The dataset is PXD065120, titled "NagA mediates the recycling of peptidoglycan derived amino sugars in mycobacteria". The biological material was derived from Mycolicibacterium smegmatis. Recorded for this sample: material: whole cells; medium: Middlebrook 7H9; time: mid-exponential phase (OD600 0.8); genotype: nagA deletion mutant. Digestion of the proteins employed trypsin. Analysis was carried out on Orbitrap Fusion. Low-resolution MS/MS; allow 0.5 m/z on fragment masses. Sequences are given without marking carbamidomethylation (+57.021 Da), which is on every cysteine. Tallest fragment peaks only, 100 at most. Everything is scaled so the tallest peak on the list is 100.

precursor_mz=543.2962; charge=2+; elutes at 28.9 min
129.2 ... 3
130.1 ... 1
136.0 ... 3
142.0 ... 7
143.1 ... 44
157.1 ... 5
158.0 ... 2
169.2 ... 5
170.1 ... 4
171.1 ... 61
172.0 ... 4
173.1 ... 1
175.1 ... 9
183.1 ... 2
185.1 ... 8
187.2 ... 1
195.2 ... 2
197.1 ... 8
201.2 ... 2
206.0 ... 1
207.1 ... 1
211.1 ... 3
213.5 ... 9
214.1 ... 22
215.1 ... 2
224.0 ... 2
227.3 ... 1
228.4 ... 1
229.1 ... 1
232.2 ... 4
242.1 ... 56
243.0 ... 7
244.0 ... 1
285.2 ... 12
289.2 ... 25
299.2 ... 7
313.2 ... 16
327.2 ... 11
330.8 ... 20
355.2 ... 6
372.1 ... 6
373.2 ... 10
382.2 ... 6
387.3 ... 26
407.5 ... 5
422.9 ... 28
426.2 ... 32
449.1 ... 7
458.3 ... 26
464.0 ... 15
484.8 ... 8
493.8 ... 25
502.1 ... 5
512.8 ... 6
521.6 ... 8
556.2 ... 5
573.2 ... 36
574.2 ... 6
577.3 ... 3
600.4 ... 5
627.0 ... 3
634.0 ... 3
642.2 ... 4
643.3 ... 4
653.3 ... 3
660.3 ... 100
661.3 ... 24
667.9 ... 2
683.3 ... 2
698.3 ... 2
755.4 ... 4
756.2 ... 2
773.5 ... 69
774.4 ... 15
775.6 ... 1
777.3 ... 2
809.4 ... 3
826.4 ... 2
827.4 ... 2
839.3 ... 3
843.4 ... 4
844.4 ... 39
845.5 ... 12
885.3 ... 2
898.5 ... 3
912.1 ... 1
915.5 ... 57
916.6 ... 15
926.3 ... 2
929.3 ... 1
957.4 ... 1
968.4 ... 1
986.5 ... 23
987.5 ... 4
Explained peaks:
y1 +R	175.1
y2 +G	232.2
y3 +G	289.2
y5 +FH	573.2
y6 +S	660.3
y6(2+)	330.8
y7 +L	773.5
y7(2+)	387.3
y8 +A	844.4
y8(2+)	422.9
y9 +A	915.5
y9(2+)	458.3
y10 +A	986.5
y10(2+)	493.8
b2 +VA	171.1
b3 +A	242.1
b4 +A	313.2
y1-H2O	157.1
y5-NH3	556.2
y7-H2O	755.4
y8-NH3	827.4
y9-NH3	898.5
y10-H2O(2+)	484.8
a2	143.1
a4	285.2
a3 or y2-H2O	214.1
y4 or b5	426.2
y5 M+1	574.2
y6 M+1	661.3
y7-H2O M+1	756.2
y7 M+1	774.4
y8 M+1	845.5
y9 M+1	916.6
y10 M+1	987.5
Call: VAAALSFHGGR - very strong, 99%
Precursor error: +0.1 ppm
Bond coverage: 9 of 10
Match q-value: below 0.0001
From protein: Hydrolase (MSMEG_2669, A0QVR8)
Position in protein: 145-155
Taxon: Mycolicibacterium smegmatis
Precursor neutral mass: 1084.578 Da